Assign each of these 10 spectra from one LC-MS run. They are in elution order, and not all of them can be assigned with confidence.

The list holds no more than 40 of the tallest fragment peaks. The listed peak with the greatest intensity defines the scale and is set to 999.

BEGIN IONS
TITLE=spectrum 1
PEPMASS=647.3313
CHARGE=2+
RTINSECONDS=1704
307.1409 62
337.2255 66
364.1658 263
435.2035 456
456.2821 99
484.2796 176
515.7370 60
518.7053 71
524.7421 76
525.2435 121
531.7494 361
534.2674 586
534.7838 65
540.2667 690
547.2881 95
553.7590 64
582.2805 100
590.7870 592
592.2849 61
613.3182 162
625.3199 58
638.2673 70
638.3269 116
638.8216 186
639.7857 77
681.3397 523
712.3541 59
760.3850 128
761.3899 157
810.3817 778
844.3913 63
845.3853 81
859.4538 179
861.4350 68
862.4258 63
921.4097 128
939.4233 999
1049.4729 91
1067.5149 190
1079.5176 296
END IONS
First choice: LNKQEFVAGC(+57.02)K, 0.75; something else, 0.25
Annotated peaks:
307.1409: y2
364.1658: y3
435.2035: y4
484.2796: b4
525.2435: y9-NH3^2
534.2674: y5
582.2805: y10-NH3^2
590.7870: y10^2
613.3182: b5
638.3269: parent-H2O^2
638.8216: parent-NH3^2
681.3397: y6
760.3850: b6
810.3817: y7
859.4538: b7
921.4097: y8-NH3

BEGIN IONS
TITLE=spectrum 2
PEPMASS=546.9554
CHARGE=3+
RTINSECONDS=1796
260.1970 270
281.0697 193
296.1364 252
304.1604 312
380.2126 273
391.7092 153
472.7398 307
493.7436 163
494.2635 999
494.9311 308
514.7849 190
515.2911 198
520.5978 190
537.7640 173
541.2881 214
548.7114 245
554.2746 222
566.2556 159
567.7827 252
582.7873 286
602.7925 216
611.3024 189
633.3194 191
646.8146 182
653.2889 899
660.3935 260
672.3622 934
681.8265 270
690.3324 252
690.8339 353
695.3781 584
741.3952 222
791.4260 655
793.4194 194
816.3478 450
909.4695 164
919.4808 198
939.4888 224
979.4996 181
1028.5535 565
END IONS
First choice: TGHAMLHT(-18.01)LYGQSLK, 0.85; something else, 0.15
Molecular formula: C73H115N21O20S
Annotated peaks:
260.1970: y2
296.1364: b3
472.7398: b9^2
494.2635: y13^3
514.7849: y9^2
515.2911: y9^2+i
554.2746: b10^2
582.7873: b11^2
611.3024: b6
646.8146: b12^2
672.3622: y12^2
681.8265: b13-NH3^2
690.3324: b13^2
690.8339: b13^2+i
695.3781: y6
791.4260: y7-NH3
1028.5535: y9

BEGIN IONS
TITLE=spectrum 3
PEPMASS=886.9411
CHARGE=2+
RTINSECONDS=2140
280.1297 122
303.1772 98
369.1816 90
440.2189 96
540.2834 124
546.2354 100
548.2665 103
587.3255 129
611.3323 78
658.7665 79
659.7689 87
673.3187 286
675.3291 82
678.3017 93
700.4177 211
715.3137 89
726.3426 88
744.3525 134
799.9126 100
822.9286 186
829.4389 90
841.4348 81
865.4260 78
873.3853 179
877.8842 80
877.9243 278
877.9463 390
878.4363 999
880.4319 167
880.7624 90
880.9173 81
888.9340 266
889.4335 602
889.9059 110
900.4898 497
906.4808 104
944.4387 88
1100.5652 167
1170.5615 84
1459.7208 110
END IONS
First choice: EK(+57.02)AATDAEAELNGLQR, 0.35; something else, 0.65
Annotated peaks:
303.1772: y2
369.1816: b3-NH3
440.2189: b4-NH3
540.2834: b5-H2O
587.3255: y5
673.3187: b6
700.4177: y6
726.3426: b7-H2O
744.3525: b7
829.4389: y7
873.3853: b8
877.9463: parent-H2O^2
878.4363: parent-NH3^2
900.4898: y8
944.4387: b9
1100.5652: y10

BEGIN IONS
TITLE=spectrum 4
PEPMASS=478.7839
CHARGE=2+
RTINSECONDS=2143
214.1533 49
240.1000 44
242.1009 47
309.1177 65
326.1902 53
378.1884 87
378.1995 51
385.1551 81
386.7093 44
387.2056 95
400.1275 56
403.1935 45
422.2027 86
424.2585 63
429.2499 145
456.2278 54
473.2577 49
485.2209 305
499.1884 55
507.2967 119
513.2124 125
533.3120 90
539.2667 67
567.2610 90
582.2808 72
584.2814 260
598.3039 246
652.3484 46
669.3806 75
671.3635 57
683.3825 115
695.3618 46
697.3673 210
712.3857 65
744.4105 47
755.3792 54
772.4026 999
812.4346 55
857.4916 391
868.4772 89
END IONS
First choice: VLT(-18.01)QC(+57.02)LLK, 0.85; something else, 0.15
Molecular formula: C43H77N11O11S
Annotated peaks:
387.2056: internal C(+57.02)LL
424.2585: b4
429.2499: y7^2
485.2209: internal LT(-18.01)QC(+57.02)
533.3120: y4
567.2610: b5-NH3
584.2814: b5
669.3806: a6
697.3673: b6
744.4105: y6
857.4916: y7

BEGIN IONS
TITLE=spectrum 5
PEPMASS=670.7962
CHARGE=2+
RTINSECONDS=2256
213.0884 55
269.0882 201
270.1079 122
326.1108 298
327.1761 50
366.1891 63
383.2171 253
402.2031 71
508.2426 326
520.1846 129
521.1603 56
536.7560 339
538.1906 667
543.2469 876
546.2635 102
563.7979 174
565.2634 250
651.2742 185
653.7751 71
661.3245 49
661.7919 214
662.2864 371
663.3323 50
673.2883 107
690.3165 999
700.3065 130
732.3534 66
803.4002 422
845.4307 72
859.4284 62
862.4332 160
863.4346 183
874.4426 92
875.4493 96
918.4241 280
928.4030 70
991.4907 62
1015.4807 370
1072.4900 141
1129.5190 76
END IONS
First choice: N(-17.03)NGGPDLFC(+57.02)HAR, 0.35; NN(-17.03)GGPDLFC(+57.02)HAR, 0.35; something else, 0.30
Annotated peaks (first sequence):
213.0884: internal PD
269.0882: b3
270.1079: internal GPD
326.1108: b4
366.1891: y3-NH3
383.2171: y3
402.2031: y6^2
508.2426: y8^2
520.1846: b6-H2O
521.1603: b6-NH3
536.7560: y9^2
538.1906: b6
543.2469: y4
565.2634: y10^2
651.2742: b7
661.7919: parent-H2O^2
662.2864: parent-NH3^2
673.2883: y5-NH3
690.3165: y5
803.4002: y6
918.4241: y7
1015.4807: y8
1072.4900: y9
1129.5190: y10

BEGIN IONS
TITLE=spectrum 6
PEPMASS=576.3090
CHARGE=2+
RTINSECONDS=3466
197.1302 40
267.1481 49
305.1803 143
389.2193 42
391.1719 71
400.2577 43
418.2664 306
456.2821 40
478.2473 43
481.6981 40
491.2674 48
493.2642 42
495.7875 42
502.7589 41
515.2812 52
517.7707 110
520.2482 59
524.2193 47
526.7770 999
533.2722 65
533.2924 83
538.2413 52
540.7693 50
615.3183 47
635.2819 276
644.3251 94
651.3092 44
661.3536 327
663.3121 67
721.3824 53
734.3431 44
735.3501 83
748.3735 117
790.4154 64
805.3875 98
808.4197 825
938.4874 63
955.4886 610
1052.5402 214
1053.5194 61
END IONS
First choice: none found

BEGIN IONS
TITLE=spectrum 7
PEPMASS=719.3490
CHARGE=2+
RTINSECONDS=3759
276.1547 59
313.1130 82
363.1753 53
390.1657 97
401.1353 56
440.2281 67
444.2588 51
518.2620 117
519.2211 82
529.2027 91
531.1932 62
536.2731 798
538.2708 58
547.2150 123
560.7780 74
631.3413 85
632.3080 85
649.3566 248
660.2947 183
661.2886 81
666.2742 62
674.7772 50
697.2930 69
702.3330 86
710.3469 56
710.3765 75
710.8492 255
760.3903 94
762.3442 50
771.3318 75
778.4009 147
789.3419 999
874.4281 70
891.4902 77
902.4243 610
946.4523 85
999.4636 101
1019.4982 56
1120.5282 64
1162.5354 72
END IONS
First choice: QSDS(-18.01)FLEIPYEK, 0.35; QS(-18.01)DSFLEIPYEK, 0.30; QSD(-18.01)SFLEIPYEK, 0.20; something else, 0.15
Annotated peaks (first sequence):
276.1547: y2
313.1130: b3-H2O
390.1657: internal PYE
518.2620: y4-H2O
519.2211: a5
529.2027: b5-H2O
536.2731: y4
547.2150: b5
631.3413: y5-H2O
632.3080: a6
649.3566: y5
660.2947: b6
710.3469: parent-H2O^2
710.8492: parent-NH3^2
760.3903: y6-H2O
771.3318: b7-H2O
778.4009: y6
789.3419: b7
874.4281: a8
891.4902: y7
902.4243: b8
999.4636: b9
1162.5354: b10

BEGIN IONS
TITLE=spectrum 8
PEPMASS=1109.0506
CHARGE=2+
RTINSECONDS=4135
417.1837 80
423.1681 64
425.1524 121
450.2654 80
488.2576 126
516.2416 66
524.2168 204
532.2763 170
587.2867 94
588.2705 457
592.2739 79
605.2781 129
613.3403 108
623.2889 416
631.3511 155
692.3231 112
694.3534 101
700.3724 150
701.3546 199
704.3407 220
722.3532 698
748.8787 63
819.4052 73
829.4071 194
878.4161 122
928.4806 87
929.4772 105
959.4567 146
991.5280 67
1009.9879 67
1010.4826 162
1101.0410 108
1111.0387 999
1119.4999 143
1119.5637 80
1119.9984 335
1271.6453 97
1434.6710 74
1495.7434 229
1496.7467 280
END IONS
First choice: no confident match

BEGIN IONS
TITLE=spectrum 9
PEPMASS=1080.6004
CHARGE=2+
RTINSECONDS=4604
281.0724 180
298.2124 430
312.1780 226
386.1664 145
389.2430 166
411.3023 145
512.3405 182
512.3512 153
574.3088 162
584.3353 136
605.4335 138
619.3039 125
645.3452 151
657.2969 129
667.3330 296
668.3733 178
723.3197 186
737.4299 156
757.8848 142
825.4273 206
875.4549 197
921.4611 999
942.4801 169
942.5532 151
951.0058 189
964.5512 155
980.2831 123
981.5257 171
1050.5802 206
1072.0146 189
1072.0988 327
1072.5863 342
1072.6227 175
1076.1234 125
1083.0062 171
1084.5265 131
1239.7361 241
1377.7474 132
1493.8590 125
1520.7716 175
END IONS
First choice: VVVITQGSDPTVLAIAGQEIK, carrying a sodium ion in place of a proton (+21.982 Da) at an undetermined site, 0.90
Annotated peaks:
298.2124: b3
386.1664: internal AGQE
389.2430: y3
411.3023: b4
512.3405: b5
574.3088: y5
645.3452: y6
875.4549: y17^2
921.4611: b9
942.5532: y9
981.5257: y19^2
1072.0988: parent-NH3^2
1239.7361: y12
1520.7716: y15

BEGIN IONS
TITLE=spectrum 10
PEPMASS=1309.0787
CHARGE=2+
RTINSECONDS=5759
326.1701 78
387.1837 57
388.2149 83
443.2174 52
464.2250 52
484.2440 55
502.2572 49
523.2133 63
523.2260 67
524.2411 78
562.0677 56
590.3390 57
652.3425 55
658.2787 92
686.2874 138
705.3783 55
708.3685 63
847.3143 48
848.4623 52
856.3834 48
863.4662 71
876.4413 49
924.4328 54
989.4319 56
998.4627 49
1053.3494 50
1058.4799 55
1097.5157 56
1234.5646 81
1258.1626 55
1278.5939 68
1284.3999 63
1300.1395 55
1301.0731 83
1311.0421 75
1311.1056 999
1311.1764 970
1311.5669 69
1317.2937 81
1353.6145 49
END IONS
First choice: PFDYYC(+57.02)VLDFEAVC(+57.02)HQANPGSK, 0.85; something else, 0.15
Molecular formula: C117H165N29O36S2
Annotated peaks:
388.2149: y4
484.2440: y5-H2O
502.2572: y5
523.2133: b4
686.2874: b5
998.4627: y9
1058.4799: b8
1097.5157: y10

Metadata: Source species: Adineta vaga. Conditions of this sample: material: whole animal soluble protein extract. The protease used was trypsin. Acquisition instrument: timsTOF Pro.